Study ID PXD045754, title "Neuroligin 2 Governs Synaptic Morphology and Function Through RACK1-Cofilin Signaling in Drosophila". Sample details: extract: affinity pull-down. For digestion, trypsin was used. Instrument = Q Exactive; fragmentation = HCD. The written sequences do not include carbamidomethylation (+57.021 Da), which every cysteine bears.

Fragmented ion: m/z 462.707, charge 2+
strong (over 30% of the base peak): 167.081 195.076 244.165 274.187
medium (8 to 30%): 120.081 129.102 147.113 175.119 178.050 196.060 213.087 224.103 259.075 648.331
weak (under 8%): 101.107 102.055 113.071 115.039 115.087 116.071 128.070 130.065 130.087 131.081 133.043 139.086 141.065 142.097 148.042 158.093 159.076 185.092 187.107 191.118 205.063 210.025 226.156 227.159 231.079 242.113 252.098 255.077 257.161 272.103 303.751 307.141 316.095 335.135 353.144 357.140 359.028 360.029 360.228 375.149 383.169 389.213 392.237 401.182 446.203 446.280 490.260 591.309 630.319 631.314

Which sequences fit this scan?
EM(ox)GTTDVR (very strong, 99%)

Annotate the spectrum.
y2 = 274.187, y6 = 648.331, y1 = 175.119, b2-H2O = 259.075, b2-CH4SO = 213.087, y2-NH3 = 257.161, y3 = 389.213, y4 = 490.260, y6-H2O = 630.319, y1-NH3 = 158.093, a1 = 102.055, y5 = 591.309, b3-H2O = 316.095, internal-GTTD = 375.149

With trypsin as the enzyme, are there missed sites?
Missed sites: 0.

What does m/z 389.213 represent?
The annotation at m/z 389.213 is y3, which stands for the last 3 residues (DVR), charge 1+.

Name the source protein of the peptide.
Large ribosomal subunit protein eL31 (RpL31, Q9V597), residues 53 to 60.

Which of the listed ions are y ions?
y1, y2, y3, y4, y5 and y6.